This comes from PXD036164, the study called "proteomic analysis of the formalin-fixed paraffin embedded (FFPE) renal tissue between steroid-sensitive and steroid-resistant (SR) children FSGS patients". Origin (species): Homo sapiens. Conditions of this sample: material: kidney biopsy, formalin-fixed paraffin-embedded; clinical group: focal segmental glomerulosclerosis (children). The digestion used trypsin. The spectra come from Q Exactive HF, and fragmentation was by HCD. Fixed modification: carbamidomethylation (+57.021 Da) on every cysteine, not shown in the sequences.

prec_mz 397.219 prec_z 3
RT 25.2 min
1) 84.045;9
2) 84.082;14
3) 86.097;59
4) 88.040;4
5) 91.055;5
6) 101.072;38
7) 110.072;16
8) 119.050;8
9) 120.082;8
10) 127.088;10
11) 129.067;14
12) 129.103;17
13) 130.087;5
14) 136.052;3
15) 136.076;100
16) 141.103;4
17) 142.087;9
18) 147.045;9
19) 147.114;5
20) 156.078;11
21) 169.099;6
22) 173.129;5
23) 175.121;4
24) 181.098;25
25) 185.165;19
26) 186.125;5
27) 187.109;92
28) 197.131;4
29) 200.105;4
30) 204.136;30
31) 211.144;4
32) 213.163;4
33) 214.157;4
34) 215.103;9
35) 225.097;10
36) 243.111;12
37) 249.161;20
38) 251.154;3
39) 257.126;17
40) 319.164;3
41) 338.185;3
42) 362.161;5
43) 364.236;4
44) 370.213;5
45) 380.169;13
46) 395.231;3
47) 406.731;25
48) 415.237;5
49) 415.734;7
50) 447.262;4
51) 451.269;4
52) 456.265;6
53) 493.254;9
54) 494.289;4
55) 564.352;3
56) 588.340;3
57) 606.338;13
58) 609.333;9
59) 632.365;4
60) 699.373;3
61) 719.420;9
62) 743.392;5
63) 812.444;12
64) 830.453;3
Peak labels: Imm-Q-NH3 = 84.045, Imm-L/I = 86.097, a1 = 88.040, Imm-Q = 101.072, Imm-H = 110.072, y1 = 156.078, a2 = 187.109, b2 = 215.103, y2-H2O = 225.097, y2 = 243.111, internal-GAQ = 257.126, internal-LHS = 338.185, y3-H2O = 362.161, internal-LLH = 364.236, y3 = 380.169, y7-H2O 2+ = 415.237, y7-NH3 2+ = 415.734, internal-LLHS = 451.269, y4 = 493.254, y5 = 606.338, y6 = 719.420, y7-NH3 = 830.453
Putative IDs: {"DVGAQILLHSH": "secure, 99%"}
Modified residues: none; Theoretical neutral mass: 1188.6251 Da; Intensity explained: 45%; Organism: Homo sapiens; Precursor neutral mass: 1188.635 Da; Cleavage: one end was not made by the enzyme; Stretches of unproven order: D1-V2, G3-Q5